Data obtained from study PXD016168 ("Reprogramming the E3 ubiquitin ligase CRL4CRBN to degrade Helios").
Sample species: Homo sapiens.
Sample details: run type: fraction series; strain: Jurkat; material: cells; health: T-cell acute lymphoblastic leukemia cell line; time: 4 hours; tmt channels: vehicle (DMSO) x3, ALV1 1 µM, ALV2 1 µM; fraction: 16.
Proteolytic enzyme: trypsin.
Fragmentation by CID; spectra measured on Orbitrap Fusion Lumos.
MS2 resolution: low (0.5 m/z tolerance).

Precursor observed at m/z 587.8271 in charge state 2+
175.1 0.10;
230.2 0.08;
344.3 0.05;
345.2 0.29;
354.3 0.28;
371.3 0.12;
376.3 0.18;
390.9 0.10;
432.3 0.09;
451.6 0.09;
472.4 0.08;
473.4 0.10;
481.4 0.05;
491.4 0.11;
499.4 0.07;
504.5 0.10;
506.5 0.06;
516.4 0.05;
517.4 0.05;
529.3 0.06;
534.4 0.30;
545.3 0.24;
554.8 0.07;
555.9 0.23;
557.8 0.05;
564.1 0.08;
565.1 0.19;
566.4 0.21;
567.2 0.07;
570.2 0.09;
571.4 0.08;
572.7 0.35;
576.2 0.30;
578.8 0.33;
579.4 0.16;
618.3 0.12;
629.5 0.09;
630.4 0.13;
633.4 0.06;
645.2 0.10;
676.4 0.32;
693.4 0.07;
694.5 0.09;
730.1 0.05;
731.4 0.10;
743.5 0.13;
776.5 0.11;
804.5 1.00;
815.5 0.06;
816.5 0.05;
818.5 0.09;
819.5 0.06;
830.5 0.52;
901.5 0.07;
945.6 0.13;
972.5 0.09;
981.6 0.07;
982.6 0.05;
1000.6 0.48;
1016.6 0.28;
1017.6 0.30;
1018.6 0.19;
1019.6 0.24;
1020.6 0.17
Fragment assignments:
175.1  y1
371.3  y3
499.4  y4
630.4  y5
743.5  y6
830.5  y7
345.2  b1
432.3  b2
545.3  b3
676.4  b4
804.5  b5
901.5  b6
1000.6  b7
354.3  y3-NH3
481.4  y4-H2O
517.4  a3
776.5  a5
972.5  a7
578.8  prec-H2O^2
Best match: (tmt)-DSLMQPVR
Assignment confidence: 99%
Other candidates: none found
Mods: a TMT 6/10/11-plex tag on the N-terminus; Formula: C47[13C]4H88N13[15N]O15S; Precursor mass error: +1.5 ppm; Bonds covered: 7 of 7; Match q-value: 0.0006; Taxon: Homo sapiens; Measured neutral mass: 1173.640 Da